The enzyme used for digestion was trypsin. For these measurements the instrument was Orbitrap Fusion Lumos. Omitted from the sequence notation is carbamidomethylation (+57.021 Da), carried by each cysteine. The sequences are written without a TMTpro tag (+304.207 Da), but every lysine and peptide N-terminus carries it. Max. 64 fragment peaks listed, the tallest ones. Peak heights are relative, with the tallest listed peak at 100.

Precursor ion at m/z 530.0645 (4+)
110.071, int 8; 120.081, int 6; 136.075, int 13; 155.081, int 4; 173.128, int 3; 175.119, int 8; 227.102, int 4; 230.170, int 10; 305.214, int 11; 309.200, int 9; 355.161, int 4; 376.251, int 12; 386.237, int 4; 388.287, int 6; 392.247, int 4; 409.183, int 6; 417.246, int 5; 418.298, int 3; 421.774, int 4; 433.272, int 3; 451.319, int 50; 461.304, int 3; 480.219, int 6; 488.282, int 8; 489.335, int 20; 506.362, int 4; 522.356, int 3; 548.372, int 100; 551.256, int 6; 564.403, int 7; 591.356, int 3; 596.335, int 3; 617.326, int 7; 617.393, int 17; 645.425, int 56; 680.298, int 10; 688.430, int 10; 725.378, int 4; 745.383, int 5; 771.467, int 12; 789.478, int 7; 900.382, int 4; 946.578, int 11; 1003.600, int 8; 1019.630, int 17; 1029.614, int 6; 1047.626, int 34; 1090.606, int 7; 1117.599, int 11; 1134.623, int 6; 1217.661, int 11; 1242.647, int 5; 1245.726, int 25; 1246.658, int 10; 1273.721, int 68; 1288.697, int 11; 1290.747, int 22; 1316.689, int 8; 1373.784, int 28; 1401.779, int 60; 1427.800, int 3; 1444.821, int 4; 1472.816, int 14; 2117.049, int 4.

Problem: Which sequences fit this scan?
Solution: FRPLQTPEQAPPK, secure, 99%

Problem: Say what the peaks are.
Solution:
mz,ion
120.081,immonium F
227.102,internal-PE
305.214,cleaved tag
355.161,internal-PEQ
417.246,y12++++
451.319,y1
548.372,y2
591.356,b2-NH3
645.425,y3
946.578,b5
1019.630,a6
1029.614,b6-H2O
1047.626,b6
1245.726,a8
1273.721,b8
1373.784,a9
1401.779,b9
1444.821,a10
1472.816,b10